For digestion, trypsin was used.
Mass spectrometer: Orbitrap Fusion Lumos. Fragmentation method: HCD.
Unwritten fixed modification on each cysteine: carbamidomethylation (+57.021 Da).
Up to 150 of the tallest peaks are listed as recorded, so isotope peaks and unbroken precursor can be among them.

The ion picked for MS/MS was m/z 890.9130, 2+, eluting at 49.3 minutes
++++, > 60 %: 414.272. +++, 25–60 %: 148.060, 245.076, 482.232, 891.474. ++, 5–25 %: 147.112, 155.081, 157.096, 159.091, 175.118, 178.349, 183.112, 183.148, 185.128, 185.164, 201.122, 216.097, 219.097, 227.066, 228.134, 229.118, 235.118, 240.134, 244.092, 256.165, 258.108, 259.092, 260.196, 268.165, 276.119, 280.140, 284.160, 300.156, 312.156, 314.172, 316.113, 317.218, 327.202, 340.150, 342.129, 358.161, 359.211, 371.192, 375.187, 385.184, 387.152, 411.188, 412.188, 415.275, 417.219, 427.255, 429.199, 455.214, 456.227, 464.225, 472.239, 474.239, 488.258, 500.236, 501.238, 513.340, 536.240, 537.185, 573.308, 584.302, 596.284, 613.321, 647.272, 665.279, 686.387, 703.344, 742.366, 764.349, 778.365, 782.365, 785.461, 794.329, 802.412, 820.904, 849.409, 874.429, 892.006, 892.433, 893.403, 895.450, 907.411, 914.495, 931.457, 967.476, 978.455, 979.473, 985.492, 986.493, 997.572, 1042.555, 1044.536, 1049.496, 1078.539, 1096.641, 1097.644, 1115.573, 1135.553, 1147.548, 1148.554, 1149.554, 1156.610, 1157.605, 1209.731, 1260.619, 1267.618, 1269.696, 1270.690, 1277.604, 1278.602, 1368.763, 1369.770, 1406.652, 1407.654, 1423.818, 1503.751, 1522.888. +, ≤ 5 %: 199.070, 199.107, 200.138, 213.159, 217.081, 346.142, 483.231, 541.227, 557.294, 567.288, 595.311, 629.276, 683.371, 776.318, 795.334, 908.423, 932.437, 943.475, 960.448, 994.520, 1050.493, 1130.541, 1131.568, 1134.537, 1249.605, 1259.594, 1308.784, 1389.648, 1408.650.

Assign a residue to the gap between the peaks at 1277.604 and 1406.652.
Delta = 129.048; match: glutamate (E) (residue mass 129.043).

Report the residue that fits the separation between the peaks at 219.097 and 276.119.
Taking the difference yields 57.022, in agreement with glycine (G), residue mass 57.021.

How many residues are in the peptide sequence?
It contains 16 residues.

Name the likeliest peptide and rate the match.
EDLAALEKDYEEVGAE
Assignment confidence: almost certain, 99%

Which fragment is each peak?
m/z 148.060: y1
m/z 219.097: y2
m/z 276.119: y3
m/z 375.187: y4
m/z 245.076: b2
m/z 358.161: b3
m/z 429.199: b4
m/z 500.236: b5
m/z 613.321: b6
m/z 742.366: b7
m/z 985.492: b9
m/z 1148.554: b10
m/z 1277.604: b11
m/z 1406.652: b12
m/z 258.108: y3-H2O
m/z 227.066: b2-H2O
m/z 340.150: b3-H2O
m/z 411.188: b4-H2O
m/z 482.232: b5-H2O
m/z 595.311: b6-H2O
m/z 967.476: b9-H2O
m/z 1130.541: b10-H2O
m/z 1259.594: b11-H2O
m/z 217.081: a2
m/z 472.239: a5
m/z 1249.605: a11
m/z 228.134: VGA internal
m/z 256.165: LAA internal
m/z 300.156: DLA internal
m/z 314.172: ALE internal
m/z 371.192: DLAA internal
m/z 537.185: DYEE internal
m/z 412.188: b4-H2O isotope
m/z 483.231: b5-H2O isotope
m/z 501.238: b5 isotope
m/z 986.493: b9 isotope
m/z 1149.554: b10 isotope
m/z 1278.602: b11 isotope
m/z 1407.654: b12 isotope
m/z 1408.650: b12 2nd isotope

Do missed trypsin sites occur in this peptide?
The count is 1, after K8.

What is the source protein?
Tubulin alpha-2 chain (TUBA2, B9DGT7), residues 423 to 438 (other genes whose proteins hold it: 6).